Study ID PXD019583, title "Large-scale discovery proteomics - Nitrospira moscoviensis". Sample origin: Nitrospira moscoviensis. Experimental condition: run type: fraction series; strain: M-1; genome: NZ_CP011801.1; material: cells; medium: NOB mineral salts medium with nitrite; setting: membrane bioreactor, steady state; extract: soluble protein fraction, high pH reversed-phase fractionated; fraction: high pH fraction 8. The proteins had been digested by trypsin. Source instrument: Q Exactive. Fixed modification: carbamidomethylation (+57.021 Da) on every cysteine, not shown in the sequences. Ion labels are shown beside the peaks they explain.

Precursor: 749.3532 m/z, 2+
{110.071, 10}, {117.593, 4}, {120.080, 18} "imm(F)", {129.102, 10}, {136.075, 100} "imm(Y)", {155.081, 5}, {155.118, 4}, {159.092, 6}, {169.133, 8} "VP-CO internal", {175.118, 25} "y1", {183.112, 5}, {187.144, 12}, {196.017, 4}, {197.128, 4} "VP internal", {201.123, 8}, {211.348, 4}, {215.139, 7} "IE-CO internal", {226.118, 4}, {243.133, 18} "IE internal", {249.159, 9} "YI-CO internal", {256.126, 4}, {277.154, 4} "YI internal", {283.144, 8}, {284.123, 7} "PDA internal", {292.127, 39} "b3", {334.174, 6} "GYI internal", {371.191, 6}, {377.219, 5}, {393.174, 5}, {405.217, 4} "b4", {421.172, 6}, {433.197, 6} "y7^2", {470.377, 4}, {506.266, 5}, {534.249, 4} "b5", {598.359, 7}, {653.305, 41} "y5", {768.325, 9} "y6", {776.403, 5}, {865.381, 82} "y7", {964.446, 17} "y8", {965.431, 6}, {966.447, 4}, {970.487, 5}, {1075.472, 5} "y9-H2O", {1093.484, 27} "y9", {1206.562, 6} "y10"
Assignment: AGYIEVPDAFMER
How sure: almost certain
PTMs: none | Molecular formula: C67H100N16O21S | Calculated monoisotopic mass: 1496.6970 Da | Precursor error: -3.4 ppm | Bonds covered: 7 of 12 | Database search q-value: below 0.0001 | Source protein: Methyltransferase type 11 domain-containing protein (NITMOv2_3505, A0A0K2GH13) | Position in protein: 109-121 | Protein's organism: Nitrospira moscoviensis | Precursor neutral mass: 1496.692 Da | Order not shown by the fragments: A1-Y3, A9-E12